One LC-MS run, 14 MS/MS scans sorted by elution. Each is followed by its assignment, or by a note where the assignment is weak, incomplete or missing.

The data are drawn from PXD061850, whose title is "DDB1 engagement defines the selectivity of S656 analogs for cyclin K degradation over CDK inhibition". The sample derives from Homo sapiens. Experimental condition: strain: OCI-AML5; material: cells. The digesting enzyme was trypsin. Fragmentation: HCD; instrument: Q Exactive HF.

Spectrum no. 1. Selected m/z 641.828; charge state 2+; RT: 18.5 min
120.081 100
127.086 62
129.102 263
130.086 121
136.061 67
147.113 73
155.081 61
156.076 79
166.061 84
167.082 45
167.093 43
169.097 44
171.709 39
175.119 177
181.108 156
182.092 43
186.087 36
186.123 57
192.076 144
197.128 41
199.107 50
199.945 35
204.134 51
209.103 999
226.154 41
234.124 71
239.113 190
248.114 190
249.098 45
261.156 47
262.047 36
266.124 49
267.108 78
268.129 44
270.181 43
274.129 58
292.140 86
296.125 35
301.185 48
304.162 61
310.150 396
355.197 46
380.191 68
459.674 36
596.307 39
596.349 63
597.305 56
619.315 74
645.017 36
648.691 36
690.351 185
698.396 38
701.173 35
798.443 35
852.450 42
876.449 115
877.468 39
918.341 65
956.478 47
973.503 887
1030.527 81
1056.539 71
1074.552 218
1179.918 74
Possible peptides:
1. AHTPSVAASSQAR: confident, 99%
Elemental formula: C52H87N19O19 | Calculated mass: 1281.6426 Da
Fragment annotation: 175.119 (y1), 181.108 (a2), 199.107 (int. TP), 209.103 (b2), 239.113 (int. HT), 292.140 (b3-H2O), 310.150 (b3), 355.197 (int. PSVA), 597.305 (y12-H2O^2), 619.315 (y6), 690.351 (y7), 876.449 (y9), 956.478 (y10-NH3), 973.503 (y10), 1056.539 (y11-H2O), 1074.552 (y11)

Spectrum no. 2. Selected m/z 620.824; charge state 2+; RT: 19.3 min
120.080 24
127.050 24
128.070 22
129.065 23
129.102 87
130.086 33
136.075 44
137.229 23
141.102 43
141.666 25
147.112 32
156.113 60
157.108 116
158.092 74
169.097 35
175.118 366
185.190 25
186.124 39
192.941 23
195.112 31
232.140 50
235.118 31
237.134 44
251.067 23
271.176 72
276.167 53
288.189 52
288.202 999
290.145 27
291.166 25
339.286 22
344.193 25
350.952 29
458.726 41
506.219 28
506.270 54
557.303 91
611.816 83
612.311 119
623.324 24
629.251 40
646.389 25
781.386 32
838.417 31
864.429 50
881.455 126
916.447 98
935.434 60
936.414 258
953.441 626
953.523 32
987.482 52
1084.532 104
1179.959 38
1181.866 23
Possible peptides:
1. RPAPSGGASGDLR: confident, 99%
Elemental formula: C50H85N19O18 | Calculated mass: 1239.6320 Da
Fragment annotation: 129.065 (int. GA), 141.102 (int. PA-CO), 157.108 (y1-H2O), 158.092 (y1-NH3), 169.097 (int. PA), 175.118 (y1), 237.134 (b2-NH3), 271.176 (y2-NH3), 288.202 (y2), 458.726 (y10^2), 611.816 (precursor-H2O^2), 612.311 (precursor-NH3^2), 623.324 (b7), 781.386 (b9), 838.417 (b10), 916.447 (y10), 935.434 (b11-H2O), 936.414 (b11-NH3), 953.441 (b11), 987.482 (y11), 1084.532 (y12)

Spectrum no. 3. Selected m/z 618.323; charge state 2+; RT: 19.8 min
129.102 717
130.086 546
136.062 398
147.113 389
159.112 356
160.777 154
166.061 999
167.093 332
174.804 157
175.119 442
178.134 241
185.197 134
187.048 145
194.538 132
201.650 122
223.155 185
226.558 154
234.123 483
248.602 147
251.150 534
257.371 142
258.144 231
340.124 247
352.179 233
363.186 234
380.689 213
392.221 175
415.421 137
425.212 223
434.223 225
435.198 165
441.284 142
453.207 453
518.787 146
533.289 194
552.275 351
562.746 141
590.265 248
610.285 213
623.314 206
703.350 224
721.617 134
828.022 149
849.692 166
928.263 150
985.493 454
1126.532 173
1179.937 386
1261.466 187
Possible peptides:
1. IHSDHLVASEK: confident, 99%
Elemental formula: C53H86N16O18 | Calculated mass: 1234.6306 Da
Fragment annotation: 129.102 (y1-H2O), 130.086 (y1-NH3), 147.113 (y1), 223.155 (a2), 251.150 (b2), 258.144 (y2-H2O), 340.124 (int. HSD), 352.179 (b6^2), 363.186 (y3), 392.221 (y7^2), 425.212 (a4), 434.223 (y4), 435.198 (b4-H2O), 453.207 (b4), 533.289 (y5), 590.265 (b5), 703.350 (b6), 985.493 (y9)

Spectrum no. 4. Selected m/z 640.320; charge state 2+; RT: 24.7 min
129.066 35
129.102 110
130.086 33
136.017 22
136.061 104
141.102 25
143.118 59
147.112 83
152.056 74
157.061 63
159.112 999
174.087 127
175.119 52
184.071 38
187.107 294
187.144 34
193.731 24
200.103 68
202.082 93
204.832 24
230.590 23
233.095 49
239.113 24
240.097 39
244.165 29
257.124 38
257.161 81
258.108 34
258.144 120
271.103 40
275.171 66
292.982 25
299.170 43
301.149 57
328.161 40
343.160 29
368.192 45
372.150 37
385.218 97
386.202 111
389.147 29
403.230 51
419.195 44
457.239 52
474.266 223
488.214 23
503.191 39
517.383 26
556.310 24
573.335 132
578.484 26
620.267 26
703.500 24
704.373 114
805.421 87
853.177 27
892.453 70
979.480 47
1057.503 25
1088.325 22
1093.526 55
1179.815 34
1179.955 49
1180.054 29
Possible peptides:
1. SVNSSTMVAQQK: confident, 99%
Elemental formula: C51H90N16O20S | Calculated mass: 1278.6238 Da
Fragment annotation: 129.102 (y1-H2O), 130.086 (y1-NH3), 147.112 (y1), 159.112 (a2), 174.087 (int. NS-CO), 184.071 (int. NS-H2O), 187.107 (b2), 200.103 (int. AQ), 202.082 (int. NS), 233.095 (int. TM), 257.124 (int. QQ), 257.161 (y2-H2O), 258.144 (y2-NH3), 275.171 (y2), 299.170 (int. VAQ), 301.149 (b3), 328.161 (int. AQQ), 385.218 (y3-H2O), 386.202 (y3-NH3), 403.230 (y3), 419.195 (int. STMV), 457.239 (y4-NH3), 474.266 (y4), 556.310 (y5-NH3), 573.335 (y5), 704.373 (y6), 805.421 (y7), 892.453 (y8), 979.480 (y9), 1093.526 (y10)

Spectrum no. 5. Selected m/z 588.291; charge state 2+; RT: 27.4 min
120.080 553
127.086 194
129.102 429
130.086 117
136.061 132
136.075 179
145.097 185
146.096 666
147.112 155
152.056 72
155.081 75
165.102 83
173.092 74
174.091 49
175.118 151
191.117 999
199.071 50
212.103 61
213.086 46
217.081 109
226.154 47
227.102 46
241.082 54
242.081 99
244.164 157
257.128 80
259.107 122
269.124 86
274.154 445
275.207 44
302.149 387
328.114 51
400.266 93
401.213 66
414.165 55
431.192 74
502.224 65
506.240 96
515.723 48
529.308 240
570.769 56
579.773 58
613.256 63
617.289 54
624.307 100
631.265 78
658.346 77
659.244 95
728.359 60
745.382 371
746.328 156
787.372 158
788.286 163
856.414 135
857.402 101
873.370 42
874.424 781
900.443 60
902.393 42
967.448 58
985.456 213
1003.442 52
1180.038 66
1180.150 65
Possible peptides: no reliable match

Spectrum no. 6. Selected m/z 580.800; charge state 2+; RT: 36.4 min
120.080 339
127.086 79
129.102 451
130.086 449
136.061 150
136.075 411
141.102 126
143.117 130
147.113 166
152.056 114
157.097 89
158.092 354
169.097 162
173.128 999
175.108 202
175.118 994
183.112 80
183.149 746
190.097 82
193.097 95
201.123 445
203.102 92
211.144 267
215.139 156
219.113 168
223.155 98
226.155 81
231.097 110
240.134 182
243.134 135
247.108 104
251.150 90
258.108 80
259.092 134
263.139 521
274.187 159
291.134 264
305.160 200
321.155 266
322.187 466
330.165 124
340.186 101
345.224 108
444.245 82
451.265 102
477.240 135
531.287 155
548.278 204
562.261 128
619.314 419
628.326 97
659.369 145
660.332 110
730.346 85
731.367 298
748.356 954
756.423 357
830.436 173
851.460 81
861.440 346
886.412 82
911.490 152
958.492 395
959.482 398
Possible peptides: unidentified
Some peaks fit a peptide that may have been co-isolated: TVEVAEGEAVR (2+, m/z 580.30): 175.118 (y1), 201.123 (b2), 274.187 (y2), 330.165 (b3), 345.224 (y3), 531.287 (y5), 660.332 (y6), 731.367 (y7), 830.436 (y8), 886.412 (b9), 959.482 (y9)

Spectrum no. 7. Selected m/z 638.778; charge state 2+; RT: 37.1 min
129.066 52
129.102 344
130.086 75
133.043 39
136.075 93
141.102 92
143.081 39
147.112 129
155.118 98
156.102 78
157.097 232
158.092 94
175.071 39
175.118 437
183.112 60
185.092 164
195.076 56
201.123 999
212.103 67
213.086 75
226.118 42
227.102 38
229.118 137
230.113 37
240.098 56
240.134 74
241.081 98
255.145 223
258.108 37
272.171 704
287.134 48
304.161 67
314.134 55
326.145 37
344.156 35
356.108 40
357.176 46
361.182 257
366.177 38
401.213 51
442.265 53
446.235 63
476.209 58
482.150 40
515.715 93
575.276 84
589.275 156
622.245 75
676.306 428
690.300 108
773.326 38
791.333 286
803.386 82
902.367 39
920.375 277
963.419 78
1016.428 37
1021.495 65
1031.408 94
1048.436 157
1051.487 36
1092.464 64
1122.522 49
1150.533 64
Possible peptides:
1. DIQEDSGMEPR: confident, 99%
Elemental formula: C50H81N15O22S | Calculated mass: 1275.5401 Da
Fragment annotation: 158.092 (y1-NH3), 175.118 (y1), 201.123 (a2), 227.102 (int. EP), 229.118 (b2), 230.113 (int. QE-CO), 240.098 (int. QE-H2O), 255.145 (y2-NH3), 258.108 (int. QE), 272.171 (y2), 357.176 (b3), 401.213 (y3), 515.715 (y9-H2O^2), 589.275 (y5), 676.306 (y6), 773.326 (y7-H2O), 791.333 (y7), 902.367 (y8-H2O), 920.375 (y8), 1031.408 (y9-NH3), 1048.436 (y9)

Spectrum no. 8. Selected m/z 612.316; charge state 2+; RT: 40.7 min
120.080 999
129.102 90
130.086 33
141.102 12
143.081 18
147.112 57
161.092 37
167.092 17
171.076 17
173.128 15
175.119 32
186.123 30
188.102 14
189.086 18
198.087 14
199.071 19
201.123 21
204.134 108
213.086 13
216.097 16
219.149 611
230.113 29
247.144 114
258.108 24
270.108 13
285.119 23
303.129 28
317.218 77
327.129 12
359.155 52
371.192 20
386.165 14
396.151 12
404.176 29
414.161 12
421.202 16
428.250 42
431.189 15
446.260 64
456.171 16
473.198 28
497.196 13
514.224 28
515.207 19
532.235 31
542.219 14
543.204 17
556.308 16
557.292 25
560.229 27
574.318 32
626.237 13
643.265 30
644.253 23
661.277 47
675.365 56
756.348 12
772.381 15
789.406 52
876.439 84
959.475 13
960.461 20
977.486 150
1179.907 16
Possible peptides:
1. FVTSNTQELGK: confident, 99%
Elemental formula: C53H86N14O19 | Calculated mass: 1222.6194 Da
Fragment annotation: 120.080 (imm. F), 129.102 (y1-H2O), 130.086 (y1-NH3), 147.112 (y1), 161.092 (int. TS-CO), 171.076 (int. TS-H2O), 173.128 (int. VT-CO), 186.123 (y2-H2O), 188.102 (int. NT-CO), 189.086 (int. TS), 198.087 (int. NT-H2O), 201.123 (int. VT), 204.134 (y2), 216.097 (int. NT), 219.149 (a2), 230.113 (int. TQ), 247.144 (b2), 258.108 (int. QE), 285.119 (int. TSN-H2O), 303.129 (int. TSN), 317.218 (y3), 359.155 (int. TQE), 371.192 (int. QEL), 404.176 (int. TSNT), 428.250 (y4-H2O), 431.189 (int. SNTQ), 446.260 (y4), 473.198 (int. NTQE), 532.235 (b5-NH3), 556.308 (y5-H2O), 557.292 (y5-NH3), 574.318 (y5), 675.365 (y6), 772.381 (y7-NH3), 789.406 (y7), 876.439 (y8), 959.475 (y9-H2O), 960.461 (y9-NH3), 977.486 (y9)

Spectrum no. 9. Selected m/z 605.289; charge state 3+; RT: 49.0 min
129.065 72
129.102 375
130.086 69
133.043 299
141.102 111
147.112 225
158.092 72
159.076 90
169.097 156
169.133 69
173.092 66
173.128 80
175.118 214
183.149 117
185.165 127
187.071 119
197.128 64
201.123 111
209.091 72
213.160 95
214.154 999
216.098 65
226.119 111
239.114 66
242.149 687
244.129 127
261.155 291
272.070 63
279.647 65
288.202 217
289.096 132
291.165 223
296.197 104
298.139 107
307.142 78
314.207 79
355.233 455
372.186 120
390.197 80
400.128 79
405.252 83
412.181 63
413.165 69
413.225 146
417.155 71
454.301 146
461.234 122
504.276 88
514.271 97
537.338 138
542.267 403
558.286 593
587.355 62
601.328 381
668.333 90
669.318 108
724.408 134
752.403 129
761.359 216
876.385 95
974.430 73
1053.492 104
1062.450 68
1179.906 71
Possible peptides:
1. RQQEPLGEDC[+57.0215]PSELR: confident, 99%
Elemental formula: C73H120N24O28S | Calculated mass: 1812.8425 Da
Fragment annotation: 133.043 (imm. C(cam)), 158.092 (y1-NH3), 175.118 (y1), 244.129 (y4-NH3^2), 288.202 (y2), 413.225 (b3), 504.276 (y4), 514.271 (a4), 542.267 (b4), 601.328 (y5), 724.408 (a6), 752.403 (b6), 761.359 (y6), 876.385 (y7), 1053.492 (b9), 1062.450 (y9)

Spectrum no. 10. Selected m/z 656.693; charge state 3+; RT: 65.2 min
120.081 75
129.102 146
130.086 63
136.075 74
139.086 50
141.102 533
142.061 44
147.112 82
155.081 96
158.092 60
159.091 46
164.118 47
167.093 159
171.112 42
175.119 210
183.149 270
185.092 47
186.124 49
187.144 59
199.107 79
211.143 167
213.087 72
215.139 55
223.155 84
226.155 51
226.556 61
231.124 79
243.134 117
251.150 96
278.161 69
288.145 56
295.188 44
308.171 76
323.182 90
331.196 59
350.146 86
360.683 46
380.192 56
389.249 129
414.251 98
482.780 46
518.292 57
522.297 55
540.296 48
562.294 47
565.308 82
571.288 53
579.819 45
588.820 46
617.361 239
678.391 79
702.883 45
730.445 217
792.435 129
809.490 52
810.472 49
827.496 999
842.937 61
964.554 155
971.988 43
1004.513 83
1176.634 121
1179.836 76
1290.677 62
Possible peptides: not identified

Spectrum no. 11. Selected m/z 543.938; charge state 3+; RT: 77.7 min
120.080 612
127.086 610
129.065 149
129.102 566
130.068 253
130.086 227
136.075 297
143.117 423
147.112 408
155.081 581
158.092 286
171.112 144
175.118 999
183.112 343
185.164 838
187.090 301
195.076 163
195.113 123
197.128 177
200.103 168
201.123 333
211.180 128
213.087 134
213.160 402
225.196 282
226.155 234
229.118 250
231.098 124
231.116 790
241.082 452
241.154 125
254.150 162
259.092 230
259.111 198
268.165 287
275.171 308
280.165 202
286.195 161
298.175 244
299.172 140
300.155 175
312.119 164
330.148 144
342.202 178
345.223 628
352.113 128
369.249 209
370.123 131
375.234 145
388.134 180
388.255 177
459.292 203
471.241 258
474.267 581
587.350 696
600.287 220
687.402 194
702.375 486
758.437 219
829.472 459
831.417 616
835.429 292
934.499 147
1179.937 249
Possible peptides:
1. IVEEEAQEDLEGLR: confident, 99%
Elemental formula: C68H112N18O28 | Calculated mass: 1628.7893 Da
Fragment annotation: 158.092 (y1-NH3), 175.118 (y1), 185.164 (a2), 213.160 (b2), 300.155 (int. LEG), 342.202 (b3), 345.223 (y3), 370.123 (int. EEE-H2O), 388.134 (int. EEE), 471.241 (b4), 474.267 (y4), 587.350 (y5), 600.287 (b5), 702.375 (y6), 831.417 (y7)

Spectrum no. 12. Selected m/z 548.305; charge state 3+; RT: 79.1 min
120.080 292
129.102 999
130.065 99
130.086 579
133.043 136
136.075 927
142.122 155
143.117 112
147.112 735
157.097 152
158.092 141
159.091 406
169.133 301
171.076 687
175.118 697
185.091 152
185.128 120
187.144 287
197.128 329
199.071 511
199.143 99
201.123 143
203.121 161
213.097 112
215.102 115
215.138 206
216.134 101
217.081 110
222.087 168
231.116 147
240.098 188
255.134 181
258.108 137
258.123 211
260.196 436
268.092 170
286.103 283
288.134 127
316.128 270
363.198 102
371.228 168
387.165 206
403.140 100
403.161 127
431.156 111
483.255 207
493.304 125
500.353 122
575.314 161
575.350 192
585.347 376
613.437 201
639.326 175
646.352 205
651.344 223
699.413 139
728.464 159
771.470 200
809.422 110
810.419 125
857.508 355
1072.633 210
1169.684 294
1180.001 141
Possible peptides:
1. ITDGSPSKEDLLVLR: confident, 99%
Elemental formula: C71H123N19O25 | Calculated mass: 1641.8938 Da
Fragment annotation: 158.092 (y1-NH3), 175.118 (y1), 187.144 (a2), 197.128 (b2-H2O), 215.138 (b2), 493.304 (y8^2), 500.353 (y4), 585.347 (y10^2), 613.437 (y5), 728.464 (y6), 857.508 (y7), 1072.633 (y9), 1169.684 (y10)

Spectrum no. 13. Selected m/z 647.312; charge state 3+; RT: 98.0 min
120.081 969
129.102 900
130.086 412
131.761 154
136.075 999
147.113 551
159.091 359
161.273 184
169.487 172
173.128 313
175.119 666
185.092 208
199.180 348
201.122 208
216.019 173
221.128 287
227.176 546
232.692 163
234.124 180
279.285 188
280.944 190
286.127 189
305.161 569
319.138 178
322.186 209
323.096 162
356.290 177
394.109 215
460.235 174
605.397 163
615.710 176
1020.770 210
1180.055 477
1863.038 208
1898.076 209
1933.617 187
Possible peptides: unassigned

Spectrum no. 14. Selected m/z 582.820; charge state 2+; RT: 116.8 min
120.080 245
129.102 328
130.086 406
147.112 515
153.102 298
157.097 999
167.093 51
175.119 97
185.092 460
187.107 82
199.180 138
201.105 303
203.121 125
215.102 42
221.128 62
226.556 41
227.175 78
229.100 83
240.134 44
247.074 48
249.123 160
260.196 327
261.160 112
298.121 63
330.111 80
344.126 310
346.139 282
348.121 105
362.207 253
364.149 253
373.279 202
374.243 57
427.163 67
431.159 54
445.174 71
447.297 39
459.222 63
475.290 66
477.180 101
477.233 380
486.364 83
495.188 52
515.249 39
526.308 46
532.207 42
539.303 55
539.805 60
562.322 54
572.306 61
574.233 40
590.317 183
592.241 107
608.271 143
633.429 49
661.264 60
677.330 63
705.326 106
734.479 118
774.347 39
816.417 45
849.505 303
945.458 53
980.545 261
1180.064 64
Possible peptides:
1. SPMDTFLLIK: confident, 99%
Elemental formula: C54H89N11O15S | Calculated mass: 1163.6260 Da
Fragment annotation: 120.080 (imm. F), 129.102 (y1-H2O), 130.086 (y1-NH3), 147.112 (y1), 157.097 (a2), 185.092 (b2), 199.180 (int. LL-CO), 201.105 (int. PM-CO), 221.128 (int. TF-CO), 227.175 (int. LL), 229.100 (int. PM), 247.074 (int. MD), 249.123 (int. TF), 260.196 (y2), 261.160 (int. FL), 298.121 (b3-H2O), 330.111 (int. MDT-H2O), 344.126 (int. PMD), 346.139 (int. DTF-H2O), 348.121 (int. MDT), 362.207 (int. TFL), 364.149 (int. DTF), 373.279 (y3), 374.243 (int. FLL), 431.159 (b4), 445.174 (int. PMDT), 475.290 (int. TFLL), 477.233 (int. DTFL), 486.364 (y4), 495.188 (int. MDTF), 532.207 (b5), 539.303 (y9^2), 539.805 (y9^2 13C), 592.241 (int. PMDTF), 633.429 (y5), 661.264 (b6-H2O), 705.326 (int. PMDTFL), 734.479 (y6), 774.347 (b7-H2O), 849.505 (y7), 980.545 (y8)